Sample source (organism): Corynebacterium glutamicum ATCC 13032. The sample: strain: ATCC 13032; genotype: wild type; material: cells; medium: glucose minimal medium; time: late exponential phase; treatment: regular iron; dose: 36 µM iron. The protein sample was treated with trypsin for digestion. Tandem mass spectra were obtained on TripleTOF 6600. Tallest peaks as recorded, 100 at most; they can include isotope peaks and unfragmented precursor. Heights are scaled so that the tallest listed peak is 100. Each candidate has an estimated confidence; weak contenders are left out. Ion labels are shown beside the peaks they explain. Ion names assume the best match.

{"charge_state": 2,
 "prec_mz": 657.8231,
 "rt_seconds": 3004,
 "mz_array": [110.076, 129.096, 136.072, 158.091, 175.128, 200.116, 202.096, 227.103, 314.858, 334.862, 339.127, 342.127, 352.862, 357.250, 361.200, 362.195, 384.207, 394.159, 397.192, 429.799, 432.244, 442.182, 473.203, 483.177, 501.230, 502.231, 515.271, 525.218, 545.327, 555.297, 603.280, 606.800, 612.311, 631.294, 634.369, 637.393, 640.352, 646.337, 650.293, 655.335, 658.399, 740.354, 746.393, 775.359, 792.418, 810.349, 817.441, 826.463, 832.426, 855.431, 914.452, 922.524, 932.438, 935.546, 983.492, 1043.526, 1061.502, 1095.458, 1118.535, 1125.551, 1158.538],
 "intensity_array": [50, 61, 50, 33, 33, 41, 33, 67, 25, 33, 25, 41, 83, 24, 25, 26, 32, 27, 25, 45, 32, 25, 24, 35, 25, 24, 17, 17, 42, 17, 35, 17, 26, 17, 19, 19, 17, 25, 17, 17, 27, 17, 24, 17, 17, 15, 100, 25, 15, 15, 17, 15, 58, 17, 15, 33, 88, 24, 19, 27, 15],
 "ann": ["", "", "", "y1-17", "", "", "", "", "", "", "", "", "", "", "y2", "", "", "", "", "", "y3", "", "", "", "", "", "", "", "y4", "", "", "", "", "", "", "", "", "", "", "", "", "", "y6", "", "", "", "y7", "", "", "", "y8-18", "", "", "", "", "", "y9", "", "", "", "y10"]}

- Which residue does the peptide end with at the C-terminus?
  Arginine, written R.

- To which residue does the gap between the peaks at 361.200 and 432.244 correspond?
  Gap: 71.044 | Match: alanine (A) | Residue mass: 71.037

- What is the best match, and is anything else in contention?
  1. GVPEDASNLAWR [0.99]

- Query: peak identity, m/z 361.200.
  The signal at m/z 361.200 corresponds to y2, namely the last 2 residues (WR), charge 1+.

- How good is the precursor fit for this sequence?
  Theoretical m/z 657.8255; mass error -3.6 ppm.

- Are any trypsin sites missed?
  Missed sites: 0.